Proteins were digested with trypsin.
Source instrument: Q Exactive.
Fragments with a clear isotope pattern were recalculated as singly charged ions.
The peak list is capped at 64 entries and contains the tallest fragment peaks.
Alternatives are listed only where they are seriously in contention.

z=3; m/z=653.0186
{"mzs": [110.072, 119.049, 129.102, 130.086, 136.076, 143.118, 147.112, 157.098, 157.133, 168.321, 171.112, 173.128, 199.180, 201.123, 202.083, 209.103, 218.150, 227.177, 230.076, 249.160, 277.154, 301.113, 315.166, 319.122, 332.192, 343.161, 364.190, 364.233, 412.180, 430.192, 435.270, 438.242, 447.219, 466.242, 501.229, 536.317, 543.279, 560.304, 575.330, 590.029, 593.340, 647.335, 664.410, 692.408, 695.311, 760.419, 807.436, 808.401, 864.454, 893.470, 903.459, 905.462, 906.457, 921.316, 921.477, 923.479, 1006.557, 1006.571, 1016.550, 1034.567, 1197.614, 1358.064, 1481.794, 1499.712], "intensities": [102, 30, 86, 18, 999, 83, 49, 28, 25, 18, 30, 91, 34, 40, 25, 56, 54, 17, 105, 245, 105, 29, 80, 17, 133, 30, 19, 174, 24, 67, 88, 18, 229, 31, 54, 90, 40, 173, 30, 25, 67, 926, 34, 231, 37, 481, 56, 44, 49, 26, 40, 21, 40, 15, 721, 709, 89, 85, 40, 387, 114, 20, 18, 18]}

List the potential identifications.
  ILHATGVN[Deamidated]GGIYLSIDNAK [99%]

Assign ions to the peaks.
147.112 -> y1 | 218.150 -> y2 | 332.192 -> y3 | 447.219 -> y4 | 560.304 -> y5 | 647.335 -> y6 | 760.419 -> y7 | 923.479 -> y8 | 227.177 -> b2 | 364.233 -> b3 | 435.270 -> b4 | 536.317 -> b5 | 593.340 -> b6 | 692.408 -> b7 | 807.436 -> b8 | 864.454 -> b9 | 921.477 -> b10 | 1034.567 -> b11 | 1197.614 -> b12 | 129.102 -> y1-H2O | 130.086 -> y1-NH3 | 201.123 -> y2-NH3 | 315.166 -> y3-NH3 | 430.192 -> y4-NH3 | 543.279 -> y5-NH3 | 906.457 -> y8-NH3 | 575.330 -> b6-H2O | 903.459 -> b10-H2O | 1016.550 -> b11-H2O | 199.180 -> a2 | 664.410 -> a7 | 1006.571 -> a11 | 143.118 -> GI-CO internal | 157.098 -> GV internal | 171.112 -> GI internal | 202.083 -> DN-CO internal | 209.103 -> HA internal | 230.076 -> DN internal | 249.160 -> IY-CO internal | 277.154 -> IY internal | 301.113 -> DNA internal | 343.161 -> IDN internal | 110.072 -> imm(H) | 136.076 -> imm(Y)

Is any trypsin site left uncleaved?
None were missed.

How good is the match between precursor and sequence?
m/z (calc) = 653.0178; error = +1.2 ppm.